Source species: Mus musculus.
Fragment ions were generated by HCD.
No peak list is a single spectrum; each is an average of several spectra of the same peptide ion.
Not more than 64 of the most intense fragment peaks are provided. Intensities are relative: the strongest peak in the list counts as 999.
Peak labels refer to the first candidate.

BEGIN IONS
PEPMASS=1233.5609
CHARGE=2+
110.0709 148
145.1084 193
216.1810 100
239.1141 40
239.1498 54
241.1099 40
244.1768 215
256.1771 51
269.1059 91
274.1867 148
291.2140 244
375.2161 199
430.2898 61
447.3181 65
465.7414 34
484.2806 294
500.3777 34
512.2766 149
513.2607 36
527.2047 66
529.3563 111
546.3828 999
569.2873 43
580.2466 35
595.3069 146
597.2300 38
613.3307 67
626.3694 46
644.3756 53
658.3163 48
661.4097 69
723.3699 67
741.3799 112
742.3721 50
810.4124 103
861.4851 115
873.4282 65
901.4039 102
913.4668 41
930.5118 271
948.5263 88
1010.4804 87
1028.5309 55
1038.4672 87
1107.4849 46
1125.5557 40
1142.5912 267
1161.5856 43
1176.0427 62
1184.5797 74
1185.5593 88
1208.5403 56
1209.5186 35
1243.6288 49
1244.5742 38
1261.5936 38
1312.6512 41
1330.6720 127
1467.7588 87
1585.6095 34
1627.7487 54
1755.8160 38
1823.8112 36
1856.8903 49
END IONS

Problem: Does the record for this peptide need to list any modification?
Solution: The answer is yes: an iTRAQ 4-plex tag on the N-terminus, carbamidomethylation on C6, phosphorylation on S12 and an iTRAQ 4-plex tag on K18.

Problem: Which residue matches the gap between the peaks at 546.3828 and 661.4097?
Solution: The gap comes to 115.0269. The residue that fits is aspartate (D), residue mass 115.0269.

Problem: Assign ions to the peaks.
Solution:
y3	546.3828
a3	484.2806
y7-H3PO4	930.5118
y9-H3PO4	1142.5912
y1	291.2140
b1	244.1768
b2	375.2161
intact tag	145.1084
b3	512.2766
y1-NH3	274.1867
H immonium	110.0709
b4-H2O	595.3069
y11-H3PO4	1330.6720
y6	861.4851
b5	741.3799
y3-NH3	529.3563
b6	901.4039
a1	216.1810
internal-MH	269.1059
b7	1038.4672
y7-H2O	1010.4804
precursor-H3PO4++	1184.5797
y4	661.4097
b4	613.3307
b5-H2O	723.3699
internal-HTQC(+57.02)	527.2047
a6	873.4282
y2	447.3181
y2-NH3	430.2898
b9-H2O	1208.5403
y13-H3PO4	1627.7487
y4-NH3	644.3756
internal-VR	256.1771
b5 isotope	742.3721
y10-H3PO4	1243.6288
b8-H2O	1107.4849
internal-HT	239.1141
internal-MH-CO	241.1099
y14-H3PO4	1755.8160
b9-NH3	1209.5186

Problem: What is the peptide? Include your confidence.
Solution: (+144.10)-VMHTQC(+57.02)HSTPDS(+79.97)AEDVRK(+144.10) - 90%

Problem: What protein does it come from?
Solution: Alpha-2-HS-glycoprotein (Ahsg, P29699), residues 127 to 144.

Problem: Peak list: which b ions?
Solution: b1, b2, b3, b4, b5, b6 and b7.

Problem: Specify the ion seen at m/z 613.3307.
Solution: m/z 613.3307 is identified as b4, representing the first 4 residues (VMHT), charge 1+.

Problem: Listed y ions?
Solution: y1, y2, y3, y4 and y6.